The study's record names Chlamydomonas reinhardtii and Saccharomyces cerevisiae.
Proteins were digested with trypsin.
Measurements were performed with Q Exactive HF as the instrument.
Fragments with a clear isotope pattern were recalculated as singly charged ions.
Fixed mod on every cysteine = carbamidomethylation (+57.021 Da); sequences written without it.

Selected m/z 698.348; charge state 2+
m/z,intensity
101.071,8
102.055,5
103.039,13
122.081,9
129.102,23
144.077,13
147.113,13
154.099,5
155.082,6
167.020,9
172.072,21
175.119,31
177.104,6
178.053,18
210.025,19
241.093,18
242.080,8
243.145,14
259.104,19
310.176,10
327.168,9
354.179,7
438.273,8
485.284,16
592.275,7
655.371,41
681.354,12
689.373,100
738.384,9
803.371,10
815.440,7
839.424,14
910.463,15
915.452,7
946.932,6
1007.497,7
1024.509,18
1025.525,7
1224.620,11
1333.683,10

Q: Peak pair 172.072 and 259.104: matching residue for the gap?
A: A difference of 87.032 is observed; it matches serine (S), residue mass 87.032.

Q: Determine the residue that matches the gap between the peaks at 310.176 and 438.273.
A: Taking the difference yields 128.097, in agreement with lysine (K), residue mass 128.095.

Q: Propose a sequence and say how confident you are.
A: (carb)-QSLNATANDKYK, 90%

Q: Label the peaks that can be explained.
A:
  129.102 y1-H2O
  172.072 b1
  259.104 b2
  1024.509 y9
  241.093 b2-H2O
  910.463 y8
  839.424 y7
  144.077 a1
  147.113 y1
  1224.620 y11
  310.176 y2
  738.384 y6
  101.071 immonium Q
  242.080 b2-NH3
  438.273 y3
  354.179 b3-H2O

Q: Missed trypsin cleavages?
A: 1; cleavage was missed after K10.

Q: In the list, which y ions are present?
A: y1, y2, y3, y6, y7, y8, y9 and y11.

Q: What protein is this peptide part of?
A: Dihydrolipoyllysine-residue acetyltransferase component of pyruvate dehydrogenase complex, mitochondrial (LAT1, P12695, Saccharomyces cerevisiae), residues 293 to 304.